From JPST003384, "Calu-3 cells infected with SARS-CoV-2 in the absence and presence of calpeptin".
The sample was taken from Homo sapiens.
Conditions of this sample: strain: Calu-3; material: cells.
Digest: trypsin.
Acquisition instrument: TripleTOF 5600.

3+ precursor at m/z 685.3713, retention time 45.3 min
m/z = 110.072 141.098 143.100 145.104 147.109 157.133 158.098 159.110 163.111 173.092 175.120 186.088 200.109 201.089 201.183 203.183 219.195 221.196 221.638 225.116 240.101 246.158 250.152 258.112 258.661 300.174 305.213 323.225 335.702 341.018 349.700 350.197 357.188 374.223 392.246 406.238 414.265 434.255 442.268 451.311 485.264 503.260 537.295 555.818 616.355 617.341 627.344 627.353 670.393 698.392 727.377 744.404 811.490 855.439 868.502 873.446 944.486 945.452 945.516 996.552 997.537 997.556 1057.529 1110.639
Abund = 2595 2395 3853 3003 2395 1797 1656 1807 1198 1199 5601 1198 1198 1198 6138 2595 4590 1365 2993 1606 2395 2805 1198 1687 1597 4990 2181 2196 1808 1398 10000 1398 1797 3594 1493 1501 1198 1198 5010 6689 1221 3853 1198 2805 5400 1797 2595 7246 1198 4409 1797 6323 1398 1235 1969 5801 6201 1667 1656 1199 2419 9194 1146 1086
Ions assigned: 175.120: y1 | 246.158: y2 | 503.260: y4 | 744.404: y6 | 873.446: y7 | 944.486: y8 | 442.268: b1 | 221.638: b1++ | 250.152: b2++ | 627.353: b3 | 698.392: b4 | 349.700: b4++ | 406.238: b5++ | 868.502: b6 | 997.537: b7 | 1110.639: b8 | 555.818: b8++ | 357.188: y3-NH3 | 727.377: y6-NH3 | 855.439: y7-H2O | 670.393: a4 | 173.092: internal AE-CO | 186.088: internal GQ | 201.089: internal AE | 240.101: internal EQ-H2O | 258.112: internal EQ | 110.072: imm(H) | 305.213: whole tag
Candidate: [+304.2054]-HGQALGELAEQLEQAR - 0.99
PTMs: an iTRAQ 8-plex tag on the N-terminus; Calculated monoisotopic mass: 2053.0859 Da; Error: +3.0 ppm; Explained intensity: 49%; Bond coverage: 13 of 15; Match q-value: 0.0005; Species: Homo sapiens; Neutral mass: 2053.092 Da